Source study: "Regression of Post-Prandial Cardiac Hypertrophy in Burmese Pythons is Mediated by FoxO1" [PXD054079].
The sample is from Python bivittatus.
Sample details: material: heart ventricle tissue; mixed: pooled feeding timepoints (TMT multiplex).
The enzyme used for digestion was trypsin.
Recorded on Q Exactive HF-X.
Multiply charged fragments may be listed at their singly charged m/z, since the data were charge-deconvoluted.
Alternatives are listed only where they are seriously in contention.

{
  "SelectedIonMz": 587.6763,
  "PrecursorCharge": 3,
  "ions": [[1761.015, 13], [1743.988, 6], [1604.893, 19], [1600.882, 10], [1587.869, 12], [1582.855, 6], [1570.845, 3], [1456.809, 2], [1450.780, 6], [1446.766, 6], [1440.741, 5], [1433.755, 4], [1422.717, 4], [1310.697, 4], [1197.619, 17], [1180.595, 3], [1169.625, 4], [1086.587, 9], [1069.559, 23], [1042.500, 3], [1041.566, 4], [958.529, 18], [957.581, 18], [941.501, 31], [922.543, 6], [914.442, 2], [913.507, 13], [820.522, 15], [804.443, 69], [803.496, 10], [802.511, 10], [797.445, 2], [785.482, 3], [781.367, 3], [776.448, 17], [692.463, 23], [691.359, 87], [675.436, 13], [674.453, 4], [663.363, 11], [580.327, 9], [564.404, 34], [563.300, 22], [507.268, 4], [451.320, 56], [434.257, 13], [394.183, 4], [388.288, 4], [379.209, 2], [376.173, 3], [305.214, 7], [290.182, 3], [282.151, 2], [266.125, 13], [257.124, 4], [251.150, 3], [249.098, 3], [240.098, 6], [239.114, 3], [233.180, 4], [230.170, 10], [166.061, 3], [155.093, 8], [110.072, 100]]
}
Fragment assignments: 110.072: H immonium, 691.359: b3, 804.443: b4, 451.320: y1, 564.404: y2, 941.501: b5, 1069.559: b6, 692.463: y3, 563.300: b2, 957.581: y5, 1197.619: b7, 776.448: a4, 820.522: y4, 434.257: b1, 1761.015: precursor, 266.125: int(HQ), 675.436: y3-NH3, 913.507: a5, 663.363: a3, 802.511: y4-H2O, 803.496: y4-NH3, 305.214: tag ion, 674.453: y3-H2O, 257.124: int(QQ), 1169.625: a7, 1310.697: b8, 507.268: int(QIHQ), 394.183: int(HQQ), 1041.566: a6, 1180.595: b7-NH3, 251.150: int(IH), 379.209: int(QIH)
Shortlist:
1. (+304.21)-EEQIHQQIK(+304.21) - confident, 99%
Modified residues: a TMTpro tag on the N-terminus and a TMTpro tag on K9
Calculated mass: 1760.0078 Da
Error: -0.4 ppm
Share of listed intensity explained: 78%
Protein match: Dihydrolipoamide acetyltransferase component of pyruvate dehydrogenase complex (DBT, A0A9F2MVG4)
Protein positions: 161-169
Protein's organism: Python bivittatus
Observed mass: 1760.007 Da
Order taken from the database: none